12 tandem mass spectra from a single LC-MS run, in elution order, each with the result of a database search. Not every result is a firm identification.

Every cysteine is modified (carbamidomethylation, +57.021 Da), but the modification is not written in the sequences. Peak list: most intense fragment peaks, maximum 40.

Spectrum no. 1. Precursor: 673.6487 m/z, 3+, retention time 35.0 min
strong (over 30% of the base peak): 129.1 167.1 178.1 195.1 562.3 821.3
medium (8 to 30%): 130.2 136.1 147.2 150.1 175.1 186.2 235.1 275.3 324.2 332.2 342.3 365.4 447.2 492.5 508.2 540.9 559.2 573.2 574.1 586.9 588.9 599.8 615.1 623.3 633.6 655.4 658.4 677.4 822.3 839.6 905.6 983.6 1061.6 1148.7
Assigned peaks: y1 +K 147.2, y2 +K 275.3, y3 +G 332.2, y4 +D 447.2, y5 +N(+0.98) 562.3, y6 +D 677.4, y10 1061.6, y11++ +H 599.8, y14+++ +CVY 540.9, y15++ +G 839.6, b2 +GH 195.1, b3 +F 342.3, b5 +GC 559.2, b6 +V 658.4, b7 +Y 821.3, b9++ +HG 508.2, y1-H2O 129.1, b3-H2O 324.2, a2 167.1, immonium Y 136.1, b7 isotope 822.3
Rank 1: GHFGCVYHGTLLDN(+0.98)DGKK, probability 0.99
Precursor mass error: -3.6 ppm | Cleavages seen: 14 of 17 | Precursor neutral mass: 2017.924 Da | Residues the ladder does not order: G1-H2, T10-L12

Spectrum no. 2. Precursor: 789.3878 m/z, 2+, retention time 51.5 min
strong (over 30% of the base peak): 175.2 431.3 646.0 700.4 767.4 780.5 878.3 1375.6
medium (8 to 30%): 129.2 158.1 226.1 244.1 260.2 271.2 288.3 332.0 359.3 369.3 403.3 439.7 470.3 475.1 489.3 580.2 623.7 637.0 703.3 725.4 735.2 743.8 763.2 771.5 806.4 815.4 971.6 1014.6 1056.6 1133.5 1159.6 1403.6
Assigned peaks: y1 +R 175.2, y2 +L 288.3, y6 700.4, y7 +D 815.4, y12++ 703.3, b4 470.3, b7 +VGH 763.2, b8 +D 878.3, b8++ 439.7, b9++ +V 489.3, b12++ +VTL 646.0, b13 +L 1403.6, y1-NH3 158.1, y2-NH3 271.2, b11-H2O 1159.6, a7 735.2, precursor-H2O++ 780.5
Rank 1: ATDCVGHDVVTLLR and a sodium ion in place of a proton (+21.982 Da), position not fixed by the fragments, probability 0.90
Precursor neutral mass: 1576.761 Da

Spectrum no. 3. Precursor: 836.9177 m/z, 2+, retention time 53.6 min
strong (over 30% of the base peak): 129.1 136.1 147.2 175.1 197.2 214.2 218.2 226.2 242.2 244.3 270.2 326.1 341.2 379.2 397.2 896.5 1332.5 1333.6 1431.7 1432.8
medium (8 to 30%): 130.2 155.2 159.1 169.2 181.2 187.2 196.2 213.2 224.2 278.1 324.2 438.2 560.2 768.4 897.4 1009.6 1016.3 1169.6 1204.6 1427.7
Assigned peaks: y1 +K 147.2, y2 +A 218.2, y9 896.5, y10 +I 1009.6, y11 +C 1169.6, y12 +Y 1332.5, y13 +V 1431.7, b2 +QI 242.2, b3 +V 341.2, y1-H2O 129.1, b2-H2O 224.2, b3-NH3 324.2, a2 214.2, a13 1427.7, immonium Y 136.1, y9 isotope 897.4, y12 isotope 1333.6, y13 isotope 1432.8
Rank 1: QIVYCIGGENLSVAK, carrying a sodium ion in place of a proton (+21.982 Da) at an undetermined site, probability 0.90
Precursor neutral mass: 1671.821 Da

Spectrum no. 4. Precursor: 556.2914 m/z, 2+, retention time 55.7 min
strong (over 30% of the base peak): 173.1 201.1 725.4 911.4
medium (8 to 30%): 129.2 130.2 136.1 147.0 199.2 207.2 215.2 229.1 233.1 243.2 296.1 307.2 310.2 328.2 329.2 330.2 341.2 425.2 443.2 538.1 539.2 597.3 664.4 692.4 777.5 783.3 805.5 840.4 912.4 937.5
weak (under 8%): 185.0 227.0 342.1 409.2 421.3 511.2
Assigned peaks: y1 +K 147.0, y2 +C 307.2, y7 840.4, y8 +A 911.4, b2 +SL 201.1, b4 +AD(+21.98) 409.2, b7 +GIL 692.4, b8 +L 805.5, y1-H2O 129.2, y1-NH3 130.2, a2 173.1, a8 777.5, a9 937.5, y8 isotope 912.4
Rank 1: SLADGILLCK and a sodium ion in place of a proton (+21.982 Da), position not fixed by the fragments, probability 0.90
Precursor neutral mass: 1110.568 Da

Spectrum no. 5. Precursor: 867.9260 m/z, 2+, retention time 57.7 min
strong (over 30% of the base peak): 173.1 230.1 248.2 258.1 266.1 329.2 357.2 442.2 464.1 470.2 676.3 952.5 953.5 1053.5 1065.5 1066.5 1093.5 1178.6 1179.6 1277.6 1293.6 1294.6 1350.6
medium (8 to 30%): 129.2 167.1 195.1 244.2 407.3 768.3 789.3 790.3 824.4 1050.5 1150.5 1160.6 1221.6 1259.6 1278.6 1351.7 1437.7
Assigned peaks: y2 +TK 248.2, y4 +GH 442.2, y6 +PD(+21.98) 676.3, y7 +I 789.3, y8 +Y 952.5, y9 +I 1065.5, y10 +L 1178.6, y11 +V 1277.6, y12 +C 1437.7, y13++ +P 768.3, b11 1293.6, b12 +G 1350.6, y1-H2O 129.2, y2-H2O 230.1, y10-H2O 1160.6, y11-H2O 1259.6, a2 173.1, y8 isotope 953.5, y9 isotope 1066.5, y10 isotope 1179.6, y11 isotope 1278.6, b11 isotope 1294.6, b12 isotope 1351.7
Rank 1: EAPCVLIYIPDGHTK with a sodium ion in place of a proton (+21.982 Da) (unlocalised), probability 0.90
Precursor neutral mass: 1733.837 Da

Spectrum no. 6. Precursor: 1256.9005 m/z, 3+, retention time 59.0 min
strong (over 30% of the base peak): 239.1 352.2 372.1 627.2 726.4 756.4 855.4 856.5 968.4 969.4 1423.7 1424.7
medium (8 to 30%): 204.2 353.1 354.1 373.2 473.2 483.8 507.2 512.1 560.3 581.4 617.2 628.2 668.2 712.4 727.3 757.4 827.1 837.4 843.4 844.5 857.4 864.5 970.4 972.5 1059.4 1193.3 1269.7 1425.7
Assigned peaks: y2 +GK 204.2, y4 +PA 372.1, y5 +T 473.2, y6 +S 560.3, y8 +PV 756.4, y9 +S 843.4, y10 +E 972.5, y13 +PSL 1269.7, y15 +PG 1423.7, y15++ 712.4, b2 +TH 239.1, b3 +L 352.2, b4 +C 512.1, b5 +D 627.2, b6 +V 726.4, b7 +E 855.4, b8 +I 968.4, y4-H2O 354.1, b7-H2O 837.4, b3 isotope 353.1, y4 isotope 373.2, b6 isotope 727.3, y8 isotope 757.4, y9 isotope 844.5, b7 isotope 856.5, b8 isotope 969.4, y15 isotope 1424.7
Rank 1: THLCDVEIPGQGPMCESNSTMPGPSLESPVSTPAGK as its M+1 isotope, probability 0.70; THLCDVEIPGQGPMCESN(+0.98)STMPGPSLESPVSTPAGK, probability 0.15
Precursor neutral mass: 3767.680 Da (M+1 peak)

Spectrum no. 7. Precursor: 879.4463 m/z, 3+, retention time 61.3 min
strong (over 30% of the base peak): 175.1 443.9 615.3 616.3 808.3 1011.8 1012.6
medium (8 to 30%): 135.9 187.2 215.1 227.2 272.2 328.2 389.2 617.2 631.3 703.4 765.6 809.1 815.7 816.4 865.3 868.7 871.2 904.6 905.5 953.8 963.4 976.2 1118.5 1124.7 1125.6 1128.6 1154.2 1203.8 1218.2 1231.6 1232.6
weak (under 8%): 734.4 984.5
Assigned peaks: y1 +R 175.1, y3 +TI 389.2, y5 +PE 615.3, y7++ +RD 443.9, y11++ 703.4, y15++ 963.4, y19+++ 808.3, b2 +VD 215.1, b9 1118.5, b16++ 1011.8, b18++ +PE 1124.7, y8-NH3 984.5, a2 187.2, b10 or b20++ 1231.6, immonium Y 135.9
Rank 1: VDETPK(+42.05)GWYIQYIDRDPETIR, probability 0.35
Precursor neutral mass: 2635.317 Da

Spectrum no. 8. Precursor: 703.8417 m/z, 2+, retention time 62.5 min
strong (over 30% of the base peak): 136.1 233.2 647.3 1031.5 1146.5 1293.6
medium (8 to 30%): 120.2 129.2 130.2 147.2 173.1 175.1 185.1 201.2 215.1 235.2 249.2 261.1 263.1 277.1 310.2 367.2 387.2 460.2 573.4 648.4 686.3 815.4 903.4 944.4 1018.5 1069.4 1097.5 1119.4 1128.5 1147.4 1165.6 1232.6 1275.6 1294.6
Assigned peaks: nothing assigned
Rank 1: none found
Precursor neutral mass: 1405.669 Da

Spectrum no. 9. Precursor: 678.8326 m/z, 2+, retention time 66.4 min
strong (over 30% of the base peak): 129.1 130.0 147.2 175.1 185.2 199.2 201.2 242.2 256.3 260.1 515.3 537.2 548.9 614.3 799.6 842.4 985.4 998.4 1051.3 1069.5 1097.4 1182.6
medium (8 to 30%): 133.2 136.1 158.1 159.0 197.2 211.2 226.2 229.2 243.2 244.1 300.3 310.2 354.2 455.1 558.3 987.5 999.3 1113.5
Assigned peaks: y1 +K 147.2, y2 +I 260.1, y5 +VGV 515.3, y7 +FD(+21.98) 799.6, y8 +W 985.4, y9 +Q 1113.5, y10++ +N 614.3, b2 +EN 244.1, b4 +QW 558.3, b6 +FD(+21.98) 842.4, b8 +VG 998.4, b9 +V 1097.4, y1-H2O 129.1, y2-H2O 242.2, b2-H2O 226.2, b3-H2O 354.2, immonium W 159.0, b8 isotope 999.3
Rank 1: ENQWFDVGVIK and a sodium ion in place of a proton (+21.982 Da), position not fixed by the fragments, probability 0.90
Precursor neutral mass: 1355.651 Da

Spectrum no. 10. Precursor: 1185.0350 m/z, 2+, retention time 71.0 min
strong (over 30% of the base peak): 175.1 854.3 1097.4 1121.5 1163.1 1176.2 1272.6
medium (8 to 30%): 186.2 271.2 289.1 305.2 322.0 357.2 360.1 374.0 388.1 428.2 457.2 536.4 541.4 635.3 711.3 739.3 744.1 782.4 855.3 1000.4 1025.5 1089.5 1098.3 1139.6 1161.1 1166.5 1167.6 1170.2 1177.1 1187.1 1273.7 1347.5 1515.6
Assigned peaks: y1 +R 175.1, y2 +F 322.0, y4 +TL 536.4, y5 +V 635.3, y10 1272.6, y12 +QD 1515.6, b3 +SSN 289.1, b4 +V 388.1, b7 +LSE(+21.98) 739.3, b8 +D 854.3, b10 +QD 1097.4, b12 +SY 1347.5, y2-NH3 305.2, y9-H2O 1167.6, b3-H2O 271.2, b11-H2O 1166.5, a4 360.1, a7 711.3, precursor-H2O++ 1176.2, b8 isotope 855.3, b10 isotope 1098.3, y10 isotope 1273.7
Rank 1: SSNVLSEDQDSYLCNVTLFR + a sodium ion in place of a proton (+21.982 Da) (site open), probability 0.90
Precursor neutral mass: 2368.055 Da

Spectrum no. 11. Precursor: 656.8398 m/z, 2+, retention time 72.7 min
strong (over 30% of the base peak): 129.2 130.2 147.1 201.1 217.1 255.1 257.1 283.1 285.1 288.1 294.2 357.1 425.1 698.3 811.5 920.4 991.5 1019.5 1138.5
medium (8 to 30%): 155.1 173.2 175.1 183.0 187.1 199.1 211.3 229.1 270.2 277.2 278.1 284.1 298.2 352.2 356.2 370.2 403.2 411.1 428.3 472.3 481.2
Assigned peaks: nothing assigned
Rank 1: none found
Precursor neutral mass: 1311.665 Da

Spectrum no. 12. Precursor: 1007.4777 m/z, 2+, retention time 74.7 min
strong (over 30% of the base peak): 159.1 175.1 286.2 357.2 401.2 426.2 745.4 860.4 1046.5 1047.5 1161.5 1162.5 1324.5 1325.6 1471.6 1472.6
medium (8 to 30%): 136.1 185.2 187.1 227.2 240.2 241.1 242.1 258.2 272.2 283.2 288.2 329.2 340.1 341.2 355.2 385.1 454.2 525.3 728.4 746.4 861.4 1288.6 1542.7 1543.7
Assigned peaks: y1 +R 175.1, y2 +I 288.2, y3 +L 401.2, y6 +NTE 745.4, y7 +D 860.4, y8 +W 1046.5, y9 +D 1161.5, y10 +Y 1324.5, y11 +F 1471.6, y12 +A 1542.7, b2 +SV 187.1, y6-NH3 728.4, b4-H2O 341.2, b5-H2O 454.2, b6-H2O 525.3, immonium Y 136.1, y6 isotope 746.4, y7 isotope 861.4, y8 isotope 1047.5, y9 isotope 1162.5, y10 isotope 1325.6, y11 isotope 1472.6, y12 isotope 1543.7
Rank 1: SVN(+0.98)GLAFYDWDNTELIR, probability 0.90
Precursor mass error: -3.5 ppm | Cleavages seen: 11 of 16 | Precursor neutral mass: 2012.941 Da | Residues the ladder does not order: S1-V2, N3-L5, N12-E14

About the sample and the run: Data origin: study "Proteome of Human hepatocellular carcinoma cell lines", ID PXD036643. Biological source: Homo sapiens. Cells lysed in T-PER with sonication, FASP trypsin digestion, high-pH reversed-phase tip fractionation into six fractions; nanoLC C18 80-min gradient on Orbitrap Fusion Lumos, DDA with HCD and ion-trap MS2. The sample: run type: fraction series; strain: HCCLM3; material: cultured cells; health: hepatocellular carcinoma; medium: DMEM with 10% fetal bovine serum; extract: whole-cell lysate tryptic peptides, high-pH reversed-phase fractionated; fraction: 4. The peptides result from digestion with trypsin. Ions fragmented via HCD. Fragment m/z values are accurate only to about 0.5.